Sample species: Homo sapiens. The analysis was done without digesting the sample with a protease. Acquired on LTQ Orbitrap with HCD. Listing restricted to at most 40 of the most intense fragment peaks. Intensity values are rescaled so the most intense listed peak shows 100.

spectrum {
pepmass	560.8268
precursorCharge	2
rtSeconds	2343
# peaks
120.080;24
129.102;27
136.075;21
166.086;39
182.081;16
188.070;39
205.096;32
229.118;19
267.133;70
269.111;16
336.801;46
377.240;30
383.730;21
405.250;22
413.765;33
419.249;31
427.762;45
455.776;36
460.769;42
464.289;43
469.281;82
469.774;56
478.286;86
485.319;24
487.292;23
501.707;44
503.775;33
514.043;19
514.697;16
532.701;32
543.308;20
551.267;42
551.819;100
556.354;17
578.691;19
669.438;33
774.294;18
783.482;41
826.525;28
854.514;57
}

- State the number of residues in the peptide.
  It has 10 residues.

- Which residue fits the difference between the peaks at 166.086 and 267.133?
  Measured gap 101.047 versus residue mass 101.048: a match to threonine (T).

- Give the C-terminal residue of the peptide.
  Phenylalanine (F).

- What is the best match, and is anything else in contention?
  1. SRLKALNATF	very strong

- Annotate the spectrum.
  precursor-H2O^2 551.819; b9^2 478.286; b9-H2O^2 469.281; y2 267.133; b8 854.514; b9-NH3^2 469.774; b8^2 427.762; b7 783.482; y1 166.086; b6 669.438; b8-NH3^2 419.249; a8 826.525; immonium F 120.080; b4 485.319; b7-NH3^2 383.730; b5 556.354

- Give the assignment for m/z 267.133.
  The peak at m/z 267.133 is assigned to y2, which represents the last 2 residues (TF), charge 1+.

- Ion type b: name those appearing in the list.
  b4, b5, b6, b7, b8 and b9.

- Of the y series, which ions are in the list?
  y1 and y2.